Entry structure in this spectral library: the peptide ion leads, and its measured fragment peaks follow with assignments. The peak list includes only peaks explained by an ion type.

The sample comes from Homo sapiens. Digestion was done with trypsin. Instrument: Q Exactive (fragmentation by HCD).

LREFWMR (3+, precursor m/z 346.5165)
84.045 74 Imm-E-H2O
86.097 967 Imm-L/I
102.056 81 Imm-E
104.053 100 Imm-M
112.087 58 Imm-R-NH3
120.081 999 Imm-F
157.108 59 y1-H2O+
158.092 98 y1-NH3+
159.091 630 Imm-W
175.119 499 y1+
238.108 45 y3-NH3++
253.165 267 b2-NH3+
270.192 101 b2+
289.134 65 y2-NH3+
306.159 443 y2+
371.238 103 a3+
399.235 144 b3+
492.236 114 y3+
518.309 132 a4+
546.304 45 b4+
Probability correct: 98%